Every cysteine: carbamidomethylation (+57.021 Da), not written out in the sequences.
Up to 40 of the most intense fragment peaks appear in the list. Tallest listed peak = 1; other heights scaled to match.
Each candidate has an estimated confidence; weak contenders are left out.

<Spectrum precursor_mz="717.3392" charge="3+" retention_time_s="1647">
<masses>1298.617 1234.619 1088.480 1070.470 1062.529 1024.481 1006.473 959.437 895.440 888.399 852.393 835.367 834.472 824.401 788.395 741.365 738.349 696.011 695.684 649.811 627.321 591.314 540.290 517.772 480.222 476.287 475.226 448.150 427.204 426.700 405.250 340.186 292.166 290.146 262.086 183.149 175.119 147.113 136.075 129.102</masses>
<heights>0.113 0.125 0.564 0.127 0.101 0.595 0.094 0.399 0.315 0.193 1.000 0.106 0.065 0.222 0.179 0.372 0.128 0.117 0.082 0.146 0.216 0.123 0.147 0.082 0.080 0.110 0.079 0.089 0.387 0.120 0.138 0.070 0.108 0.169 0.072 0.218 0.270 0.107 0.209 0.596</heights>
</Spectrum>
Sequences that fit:
* KYIADM(+15.99)NPIEAM(+15.99)NSIHDR - confident, 99%
Mods: oxidation on M6 and oxidation on M12
Elemental formula: C90H144N26O31S2
Theoretical neutral mass: 2148.9932 Da
Explained intensity: 84%
Bond coverage: 16 of 17
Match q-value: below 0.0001
From protein: Transcription termination factor Rho (rho, A0A2D3LNI0)
Position in protein: 646-663
Precursor neutral mass: 2148.996 Da
Order taken from the database: K1-Y2
Peak identities: [(136.075, "imm. Y"), (175.119, "y1"), (262.086, "int(M(+15.99)N)"), (290.146, "y2"), (292.166, "b2"), (340.186, "int(PIE)"), (405.250, "b3"), (426.700, "b7^2"), (427.204, "y3"), (448.150, "int(ADM(+15.99)N)"), (475.226, "b8^2"), (476.287, "b4"), (480.222, "y8^2"), (540.290, "y4"), (591.314, "b5"), (627.321, "y5"), (649.811, "y11^2"), (738.349, "b6"), (741.365, "y6"), (788.395, "b7-64"), (824.401, "a7"), (835.367, "b7-17"), (852.393, "b7"), (888.399, "y7"), (895.440, "y8-64"), (959.437, "y8"), (1024.481, "y9-64"), (1062.529, "b9"), (1070.470, "y9-18"), (1088.480, "y9"), (1234.619, "y11-64"), (1298.617, "y11")]

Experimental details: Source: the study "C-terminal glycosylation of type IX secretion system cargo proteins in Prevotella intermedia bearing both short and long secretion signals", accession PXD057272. In terms of species, the sample is from Prevotella intermedia ATCC 25611 = DSM 20706. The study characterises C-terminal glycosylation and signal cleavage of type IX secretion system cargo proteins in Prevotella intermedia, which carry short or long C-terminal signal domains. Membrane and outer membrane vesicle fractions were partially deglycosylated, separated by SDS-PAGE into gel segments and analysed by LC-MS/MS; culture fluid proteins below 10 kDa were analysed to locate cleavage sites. Sample details: strain: ATCC 25611; medium: brain-heart infusion and tryptic soy broth with hemin, vitamin K and cysteine; time: 24 h growth. Proteolysis was carried out with trypsin. The mass spectrometer was Orbitrap Fusion Lumos.